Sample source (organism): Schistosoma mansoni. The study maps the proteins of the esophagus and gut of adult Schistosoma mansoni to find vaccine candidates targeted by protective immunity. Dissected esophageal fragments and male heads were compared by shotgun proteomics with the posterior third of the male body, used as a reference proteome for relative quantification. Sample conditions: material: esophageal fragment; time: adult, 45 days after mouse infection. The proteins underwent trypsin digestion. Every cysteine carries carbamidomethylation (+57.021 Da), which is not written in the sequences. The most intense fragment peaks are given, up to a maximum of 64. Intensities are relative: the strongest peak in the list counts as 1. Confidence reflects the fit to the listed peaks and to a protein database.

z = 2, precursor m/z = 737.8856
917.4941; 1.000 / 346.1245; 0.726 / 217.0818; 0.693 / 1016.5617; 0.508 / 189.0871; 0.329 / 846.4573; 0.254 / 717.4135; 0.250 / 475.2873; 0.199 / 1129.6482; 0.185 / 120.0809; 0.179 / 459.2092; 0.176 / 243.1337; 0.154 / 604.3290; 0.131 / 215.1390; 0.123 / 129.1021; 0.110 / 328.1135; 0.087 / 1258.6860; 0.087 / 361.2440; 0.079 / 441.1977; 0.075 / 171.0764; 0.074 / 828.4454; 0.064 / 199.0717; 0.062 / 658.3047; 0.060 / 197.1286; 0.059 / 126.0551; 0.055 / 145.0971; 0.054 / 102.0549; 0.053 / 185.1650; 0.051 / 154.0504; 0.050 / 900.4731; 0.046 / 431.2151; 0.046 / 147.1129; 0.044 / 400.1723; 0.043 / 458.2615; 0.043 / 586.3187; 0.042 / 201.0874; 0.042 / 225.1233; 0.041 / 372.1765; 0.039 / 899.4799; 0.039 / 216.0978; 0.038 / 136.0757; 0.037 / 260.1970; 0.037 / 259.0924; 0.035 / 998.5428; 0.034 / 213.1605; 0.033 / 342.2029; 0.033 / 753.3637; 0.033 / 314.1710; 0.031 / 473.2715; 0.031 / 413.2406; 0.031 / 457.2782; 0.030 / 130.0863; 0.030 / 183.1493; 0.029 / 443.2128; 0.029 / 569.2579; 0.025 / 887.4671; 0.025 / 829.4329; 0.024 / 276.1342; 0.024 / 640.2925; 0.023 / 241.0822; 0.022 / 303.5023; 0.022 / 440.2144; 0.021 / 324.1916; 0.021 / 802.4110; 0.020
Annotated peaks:
102.0549	Imm-E
129.1021	y(1)-18
130.0863	y(1)-17
147.1129	y(1)
185.1650	int(LV-28)
189.0871	a(2)
197.1286	int(TL-18)
199.0717	b(2)-18
201.0874	int(AE)
213.1605	int(LV)
215.1390	int(TL)
216.0978	int(NT)
217.0818	b(2)
225.1233	int(EL-18)
241.0822	int(EE-18)
243.1337	int(EL)
259.0924	int(EE)
260.1970	y(2)
314.1710	int(AEL)
324.1916	int(ELV-18)
328.1135	b(3)-18
342.2029	int(ELV)
346.1245	b(3)
361.2440	y(3)
372.1765	int(EEL)
413.2406	int(ELVA)
431.2151	a(4)
441.1977	b(4)-18
443.2128	int(AELE)
457.2782	y(4)-18
458.2615	y(4)-17
459.2092	b(4)
475.2873	y(4)
586.3187	y(5)-18
604.3290	y(5)
717.4135	y(6)
828.4454	y(7)-18
829.4329	y(7)-17
846.4573	y(7)
899.4799	y(8)-18
900.4731	y(8)-17
917.4941	y(8)
998.5428	y(9)-18
1016.5617	y(9)
1129.6482	y(10)
1258.6860	y(11)
Candidates:
#1 SEELVAELENTLK (prob. 99%)
Modified residues: none | Theoretical neutral mass: 1473.7563 Da | Mass error: +0.3 ppm | Intensity explained: 89% | From protein: Tropomyosin-1 (A0A5K4FBW8) | Residues: 150-162 | Species: Schistosoma mansoni | Measured neutral mass: 1473.757 Da